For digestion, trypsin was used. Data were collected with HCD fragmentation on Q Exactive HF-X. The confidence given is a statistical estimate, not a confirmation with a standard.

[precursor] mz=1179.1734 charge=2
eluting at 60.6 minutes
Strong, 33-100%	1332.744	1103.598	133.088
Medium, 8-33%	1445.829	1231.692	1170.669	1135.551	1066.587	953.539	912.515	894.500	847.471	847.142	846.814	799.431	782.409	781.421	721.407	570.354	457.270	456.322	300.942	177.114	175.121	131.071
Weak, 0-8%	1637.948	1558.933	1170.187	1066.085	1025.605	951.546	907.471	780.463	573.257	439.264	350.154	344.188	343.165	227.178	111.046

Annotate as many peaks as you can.
175.12: y1
227.18: b2
343.17: int LND
344.19: int LTE
439.26: b4-H2O
456.32: int IITK
457.27: b4
570.35: b5
721.41: y6
781.42: b7-H2O
782.41: b7-NH3
799.43: b7
894.50: y16^2
907.47: y8
912.52: b8
1025.61: b9
1066.09: y19^2
1066.59: y19^2 M+1
1103.60: y10
1170.67: precursor-NH3^2
1231.69: y11
1332.74: y12
1445.83: y13

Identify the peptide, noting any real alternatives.
LLTELNDIITKPVADAYAQLR
Confidence: 99%

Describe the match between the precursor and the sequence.
We calculate m/z 1179.1574, so the error is +13.6 ppm.